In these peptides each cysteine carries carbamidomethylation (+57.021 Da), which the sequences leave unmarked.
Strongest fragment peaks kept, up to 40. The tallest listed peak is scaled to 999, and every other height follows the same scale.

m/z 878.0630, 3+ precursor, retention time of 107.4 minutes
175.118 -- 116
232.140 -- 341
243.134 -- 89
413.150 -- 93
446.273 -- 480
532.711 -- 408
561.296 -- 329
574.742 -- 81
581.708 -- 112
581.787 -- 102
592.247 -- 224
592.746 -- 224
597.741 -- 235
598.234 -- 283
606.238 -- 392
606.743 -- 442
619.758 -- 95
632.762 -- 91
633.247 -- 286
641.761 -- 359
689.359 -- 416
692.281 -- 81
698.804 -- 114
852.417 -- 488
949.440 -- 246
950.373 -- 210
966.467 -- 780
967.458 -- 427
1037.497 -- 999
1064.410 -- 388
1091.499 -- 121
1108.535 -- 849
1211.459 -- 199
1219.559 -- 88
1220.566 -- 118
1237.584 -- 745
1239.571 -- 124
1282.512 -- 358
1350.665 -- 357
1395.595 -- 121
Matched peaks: y1 175.118, y2 232.140, LE internal 243.134, y4 446.273, b8^2 532.711, y5 561.296, b9-17^2 597.741, b9^2 606.238, b9^2 13C 606.743, b10-18^2 632.762, b10-17^2 633.247, b10^2 641.761, y6 689.359, b5 692.281, y7 852.417, y8-17 949.440, b7 950.373, y8 966.467, y9 1037.497, b8 1064.410, y10-17 1091.499, y10 1108.535, b9 1211.459, y11-18 1219.559, y11-17 1220.566, y11 1237.584, b10 1282.512, y12 1350.665, b11 1395.595
Candidate: QMREM[Oxidation]EENFALEAANYQDTIGR (tentative); QM[Oxidation]REMEENFALEAANYQDTIGR (tentative)
Neutral mass: 2631.167 Da

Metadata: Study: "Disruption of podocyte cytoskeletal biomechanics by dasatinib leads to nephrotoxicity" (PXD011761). Sample organism: Mus musculus. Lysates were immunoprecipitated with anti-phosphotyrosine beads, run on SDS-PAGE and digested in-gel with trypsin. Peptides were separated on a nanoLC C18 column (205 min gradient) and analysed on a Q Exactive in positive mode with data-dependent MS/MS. Proteins were cut into peptides with trypsin. MS used: Q Exactive.